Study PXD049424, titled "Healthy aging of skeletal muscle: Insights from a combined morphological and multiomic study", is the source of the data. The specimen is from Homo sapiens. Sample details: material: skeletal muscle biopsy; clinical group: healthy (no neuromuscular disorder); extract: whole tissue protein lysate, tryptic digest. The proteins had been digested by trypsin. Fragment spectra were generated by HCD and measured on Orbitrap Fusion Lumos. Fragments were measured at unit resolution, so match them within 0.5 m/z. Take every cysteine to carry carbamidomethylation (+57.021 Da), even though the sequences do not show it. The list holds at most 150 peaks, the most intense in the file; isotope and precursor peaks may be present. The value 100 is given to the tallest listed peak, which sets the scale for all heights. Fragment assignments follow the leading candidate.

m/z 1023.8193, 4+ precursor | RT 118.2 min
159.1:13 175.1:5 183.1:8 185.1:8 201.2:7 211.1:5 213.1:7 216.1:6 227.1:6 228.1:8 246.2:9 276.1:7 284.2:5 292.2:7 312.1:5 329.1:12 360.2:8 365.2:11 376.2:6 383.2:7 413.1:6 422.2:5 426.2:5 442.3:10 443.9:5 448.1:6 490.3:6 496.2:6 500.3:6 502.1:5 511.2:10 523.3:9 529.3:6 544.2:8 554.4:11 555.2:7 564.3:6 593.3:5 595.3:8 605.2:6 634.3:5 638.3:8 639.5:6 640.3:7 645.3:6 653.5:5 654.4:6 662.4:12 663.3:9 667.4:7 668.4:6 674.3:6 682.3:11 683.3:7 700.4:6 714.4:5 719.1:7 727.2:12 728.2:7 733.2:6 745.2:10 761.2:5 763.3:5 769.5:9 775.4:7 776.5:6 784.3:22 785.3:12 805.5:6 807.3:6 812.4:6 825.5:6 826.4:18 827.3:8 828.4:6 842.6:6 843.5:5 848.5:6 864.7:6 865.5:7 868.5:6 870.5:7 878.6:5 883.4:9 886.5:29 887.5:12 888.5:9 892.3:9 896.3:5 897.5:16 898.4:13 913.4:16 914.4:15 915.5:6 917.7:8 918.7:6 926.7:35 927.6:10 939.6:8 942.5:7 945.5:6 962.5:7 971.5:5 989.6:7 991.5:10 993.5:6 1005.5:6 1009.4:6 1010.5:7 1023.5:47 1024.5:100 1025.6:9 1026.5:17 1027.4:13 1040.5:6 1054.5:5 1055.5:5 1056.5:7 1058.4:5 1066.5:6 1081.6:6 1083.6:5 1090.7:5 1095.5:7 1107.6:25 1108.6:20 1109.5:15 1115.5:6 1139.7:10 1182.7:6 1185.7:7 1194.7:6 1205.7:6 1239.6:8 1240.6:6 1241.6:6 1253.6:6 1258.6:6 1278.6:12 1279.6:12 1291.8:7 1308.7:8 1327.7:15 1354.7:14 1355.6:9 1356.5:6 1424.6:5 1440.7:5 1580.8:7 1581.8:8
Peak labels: nothing assigned
Assignment: no reliable match
Measured neutral mass: 4091.248 Da